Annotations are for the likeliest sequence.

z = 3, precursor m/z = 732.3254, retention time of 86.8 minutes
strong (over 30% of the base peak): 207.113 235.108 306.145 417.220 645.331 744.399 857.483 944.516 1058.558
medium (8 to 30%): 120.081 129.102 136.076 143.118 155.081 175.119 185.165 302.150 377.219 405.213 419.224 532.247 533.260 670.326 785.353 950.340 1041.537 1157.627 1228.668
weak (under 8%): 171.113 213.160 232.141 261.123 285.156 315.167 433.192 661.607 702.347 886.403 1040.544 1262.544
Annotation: imm. F at 120.081, y1-18 at 129.102, a2 at 185.165, b2 at 213.160, y5 at 419.224, y6 at 533.260, y19^3+ at 661.607, y7 at 670.326, y8 at 785.353, y9 at 886.403, y13 at 1262.544
Plausible peptides:
  VIPGFMC(+57.02)QGGDFTN(+0.98)HNGTGGK: 85%
Modifications: carbamidomethylation on C7 and deamidation on N14 | Elemental formula: C93H139N27O31S2 | Calculated monoisotopic mass: 2193.9572 Da | Bonds covered: 7 of 20 | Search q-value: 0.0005 | Observed mass: 2193.954 Da

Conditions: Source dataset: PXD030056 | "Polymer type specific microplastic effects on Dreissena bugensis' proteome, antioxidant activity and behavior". Sample origin: Dreissena rostriformis bugensis. Digestive gland lysed in urea/thiourea/CHAPS buffer, sonicated, reduced, alkylated and trypsin-digested in solution; nano-LC on PepMap C18 (50 cm) with 170 min gradient; Q Exactive HF-X data-dependent acquisition, top 15. Experimental condition: material: digestive gland. Proteins were subjected to digestion with trypsin. What were the spectra measured on? Q Exactive HF-X.